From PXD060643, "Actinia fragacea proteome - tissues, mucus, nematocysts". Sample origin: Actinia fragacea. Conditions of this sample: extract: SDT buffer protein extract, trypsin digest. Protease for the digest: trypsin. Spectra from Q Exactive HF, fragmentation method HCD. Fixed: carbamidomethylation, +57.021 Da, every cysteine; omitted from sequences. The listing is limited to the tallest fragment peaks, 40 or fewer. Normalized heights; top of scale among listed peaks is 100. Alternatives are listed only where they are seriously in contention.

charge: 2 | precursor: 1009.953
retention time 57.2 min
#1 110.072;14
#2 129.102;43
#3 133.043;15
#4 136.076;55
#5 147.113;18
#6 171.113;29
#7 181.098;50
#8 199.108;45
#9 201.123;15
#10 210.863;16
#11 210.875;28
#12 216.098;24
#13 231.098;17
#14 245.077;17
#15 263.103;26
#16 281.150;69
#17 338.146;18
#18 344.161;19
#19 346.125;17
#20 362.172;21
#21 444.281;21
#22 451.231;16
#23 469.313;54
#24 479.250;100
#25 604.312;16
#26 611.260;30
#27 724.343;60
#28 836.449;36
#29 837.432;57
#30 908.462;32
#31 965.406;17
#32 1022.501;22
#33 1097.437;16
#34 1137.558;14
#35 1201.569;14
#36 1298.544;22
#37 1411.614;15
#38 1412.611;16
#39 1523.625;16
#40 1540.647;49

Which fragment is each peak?
110.072: Imm-H
133.043: Imm-C(cam)
136.076: Imm-Y
171.113: internal PT-CO
181.098: internal PT-H2O
199.108: internal PT
245.077: internal DE
281.150: y2
338.146: b3
344.161: internal PTY-H2O
362.172: internal PTY
451.231: b4
479.250: y4
611.260: b5
724.343: b6
837.432: b7
908.462: b8
1022.501: b9
1411.614: b12
1412.611: b12 M+1
1523.625: b13-NH3
1540.647: b13

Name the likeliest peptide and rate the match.
1. EAHLCILANNCDEPTYV: 98%